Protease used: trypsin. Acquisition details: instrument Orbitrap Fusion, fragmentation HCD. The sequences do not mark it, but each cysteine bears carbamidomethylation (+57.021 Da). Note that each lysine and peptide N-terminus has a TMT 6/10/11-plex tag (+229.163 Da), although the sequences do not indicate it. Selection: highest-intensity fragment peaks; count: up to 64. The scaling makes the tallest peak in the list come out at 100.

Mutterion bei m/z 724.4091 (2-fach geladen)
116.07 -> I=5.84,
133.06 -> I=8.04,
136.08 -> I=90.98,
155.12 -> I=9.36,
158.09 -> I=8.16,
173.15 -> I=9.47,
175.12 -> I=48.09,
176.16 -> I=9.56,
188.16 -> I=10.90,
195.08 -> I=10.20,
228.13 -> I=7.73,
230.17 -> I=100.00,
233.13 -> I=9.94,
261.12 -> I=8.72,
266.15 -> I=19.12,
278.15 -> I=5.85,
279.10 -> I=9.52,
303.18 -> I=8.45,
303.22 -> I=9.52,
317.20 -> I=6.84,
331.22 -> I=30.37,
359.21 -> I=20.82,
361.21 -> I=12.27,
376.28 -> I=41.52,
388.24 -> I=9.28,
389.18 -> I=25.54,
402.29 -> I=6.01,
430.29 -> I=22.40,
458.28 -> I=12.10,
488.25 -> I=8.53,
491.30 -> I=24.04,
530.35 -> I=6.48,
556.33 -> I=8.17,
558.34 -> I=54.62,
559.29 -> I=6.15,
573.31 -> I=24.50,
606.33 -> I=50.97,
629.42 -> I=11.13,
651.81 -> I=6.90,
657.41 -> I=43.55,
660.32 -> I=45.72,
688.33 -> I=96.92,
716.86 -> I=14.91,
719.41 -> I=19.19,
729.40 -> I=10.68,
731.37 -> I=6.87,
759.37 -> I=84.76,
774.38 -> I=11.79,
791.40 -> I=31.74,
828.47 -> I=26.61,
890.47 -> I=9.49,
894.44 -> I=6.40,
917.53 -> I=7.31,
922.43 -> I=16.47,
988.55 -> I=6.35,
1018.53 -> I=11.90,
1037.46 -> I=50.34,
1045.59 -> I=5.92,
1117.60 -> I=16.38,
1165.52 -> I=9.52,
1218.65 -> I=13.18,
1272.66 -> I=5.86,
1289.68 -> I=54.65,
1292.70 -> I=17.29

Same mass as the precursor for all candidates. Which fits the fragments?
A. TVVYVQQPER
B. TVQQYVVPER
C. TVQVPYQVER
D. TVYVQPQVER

The answer is C, TVQVPYQVER. b and y ions matched in the spectrum: 5 for A, 7 for B, 11 for C and 7 for D.

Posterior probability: 99%
Ion assignments: y1 at 175.12; y6 at 791.40; y7 at 890.47; y8 at 1018.53; y9 at 1117.60; b1 at 331.22; b2 at 430.29; b3 at 558.34; b4 at 657.41; b6 at 917.53; b7 at 1045.59; y1-NH3 at 158.09; y6-NH3 at 774.38; a1 at 303.22; a2 at 402.29; a3 at 530.35; a4 at 629.42; internal PYQ at 389.18; internal QVPY at 488.25; imm. Y at 136.08; whole tag at 230.17